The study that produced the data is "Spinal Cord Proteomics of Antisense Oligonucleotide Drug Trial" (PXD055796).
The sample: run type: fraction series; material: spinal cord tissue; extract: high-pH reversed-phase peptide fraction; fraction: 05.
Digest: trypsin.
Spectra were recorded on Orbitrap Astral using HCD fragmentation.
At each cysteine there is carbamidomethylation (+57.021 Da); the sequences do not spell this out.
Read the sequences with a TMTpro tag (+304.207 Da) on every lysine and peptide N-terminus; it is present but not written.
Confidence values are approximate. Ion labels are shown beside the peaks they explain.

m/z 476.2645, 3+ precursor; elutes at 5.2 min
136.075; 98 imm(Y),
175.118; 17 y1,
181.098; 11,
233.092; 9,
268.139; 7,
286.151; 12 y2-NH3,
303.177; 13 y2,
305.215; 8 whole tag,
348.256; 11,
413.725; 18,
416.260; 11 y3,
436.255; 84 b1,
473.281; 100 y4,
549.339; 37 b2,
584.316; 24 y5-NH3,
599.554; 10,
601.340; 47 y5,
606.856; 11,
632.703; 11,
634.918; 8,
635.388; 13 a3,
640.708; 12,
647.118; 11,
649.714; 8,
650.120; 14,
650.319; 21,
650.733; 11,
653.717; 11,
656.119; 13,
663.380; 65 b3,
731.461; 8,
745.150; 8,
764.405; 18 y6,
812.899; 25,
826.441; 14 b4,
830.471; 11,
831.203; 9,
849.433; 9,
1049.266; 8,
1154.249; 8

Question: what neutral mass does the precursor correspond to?
1425.772 Da. Working: subtract the proton mass 1.00728 from the m/z, then multiply by 3.

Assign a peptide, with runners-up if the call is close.
MLNYQGLQR
ID confidence: 99%

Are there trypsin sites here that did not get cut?
There are none.